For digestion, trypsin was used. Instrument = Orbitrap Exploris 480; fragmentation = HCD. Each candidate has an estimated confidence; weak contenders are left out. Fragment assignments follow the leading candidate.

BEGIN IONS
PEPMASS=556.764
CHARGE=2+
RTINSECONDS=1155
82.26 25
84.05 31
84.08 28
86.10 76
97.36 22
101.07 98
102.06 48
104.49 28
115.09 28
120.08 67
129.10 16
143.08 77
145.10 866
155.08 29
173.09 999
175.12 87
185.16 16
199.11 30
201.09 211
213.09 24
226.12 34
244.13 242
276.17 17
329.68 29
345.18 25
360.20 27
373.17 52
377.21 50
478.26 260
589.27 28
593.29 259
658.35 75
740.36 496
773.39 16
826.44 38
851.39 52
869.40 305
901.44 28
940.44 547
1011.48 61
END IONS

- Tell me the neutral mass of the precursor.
  A neutral mass of 1111.513 Da follows from (m/z − 1.00728) × 2.

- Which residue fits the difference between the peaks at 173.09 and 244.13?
  The interval measures 71.04 and matches alanine (A), residue mass 71.04.

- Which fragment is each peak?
  immonium E-H2O = 84.05, immonium E = 102.06, internal AA-CO = 115.09, immonium F = 120.08, internal AA = 143.08, a2 = 145.10, b2-H2O = 155.08, b2 = 173.09, y1 = 175.12, internal AE = 201.09, b3-H2O = 226.12, b3 = 244.13, y2 = 276.17, a4 = 345.18, b4 = 373.17, y3 = 377.21, y4 = 478.26, y5 = 593.29, y6 = 740.36, y7-H2O = 851.39, y7 = 869.40, y8 = 940.44, y9 = 1011.48

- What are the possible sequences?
  TAAEFDTTTR (confident)

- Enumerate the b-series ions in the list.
  b2, b3 and b4.

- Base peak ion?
  The annotation at m/z 173.09 is b2, which stands for the first 2 residues (TA), charge 1+.

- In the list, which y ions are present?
  y1, y2, y3, y4, y5, y6, y7, y8 and y9.

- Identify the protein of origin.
  D-galactarate dehydratase (Pden_2255, A1B4A3), residues 62 to 71.